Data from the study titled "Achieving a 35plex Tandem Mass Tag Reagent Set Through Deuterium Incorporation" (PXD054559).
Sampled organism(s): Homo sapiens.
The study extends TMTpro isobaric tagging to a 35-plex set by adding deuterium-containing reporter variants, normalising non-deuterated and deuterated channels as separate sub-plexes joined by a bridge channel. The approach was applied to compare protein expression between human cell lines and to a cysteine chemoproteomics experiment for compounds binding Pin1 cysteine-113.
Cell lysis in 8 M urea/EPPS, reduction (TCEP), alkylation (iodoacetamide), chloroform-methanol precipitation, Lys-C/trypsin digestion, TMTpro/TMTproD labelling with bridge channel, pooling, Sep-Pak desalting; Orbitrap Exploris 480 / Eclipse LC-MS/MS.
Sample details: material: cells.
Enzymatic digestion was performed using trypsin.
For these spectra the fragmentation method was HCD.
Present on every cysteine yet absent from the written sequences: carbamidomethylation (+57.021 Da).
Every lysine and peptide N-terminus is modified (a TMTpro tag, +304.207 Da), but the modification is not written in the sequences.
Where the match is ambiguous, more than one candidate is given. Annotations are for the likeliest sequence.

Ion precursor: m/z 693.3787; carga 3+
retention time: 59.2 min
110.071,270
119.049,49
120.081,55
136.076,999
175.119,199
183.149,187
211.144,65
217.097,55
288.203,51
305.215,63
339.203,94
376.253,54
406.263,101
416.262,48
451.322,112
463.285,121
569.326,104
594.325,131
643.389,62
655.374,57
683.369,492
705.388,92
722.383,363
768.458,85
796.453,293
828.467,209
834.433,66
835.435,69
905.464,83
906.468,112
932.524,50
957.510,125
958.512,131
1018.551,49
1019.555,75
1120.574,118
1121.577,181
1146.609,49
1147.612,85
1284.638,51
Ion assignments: y1 175.119, y7 705.388, y8 834.433, y9 905.464, y10 1018.551, y11 1146.609, b1 376.253, b2 463.285, b3 594.325, b4 722.383, b6 932.524, QPI internal 339.203, tag ion 305.215, y8 isotope 835.435
Peptide matches:
- ASMQPIQIAEGTGITTR | almost certain, 99%
PTMs: only the fixed ones
Molecular formula: C82[13C]7H153N23[15N]2O29S
Precursor mass error: -0.9 ppm
Share of listed intensity explained: 26%
Organism: Homo sapiens
Measured neutral mass: 2077.114 Da
Residues the ladder does not order: P5-I6, G11-T16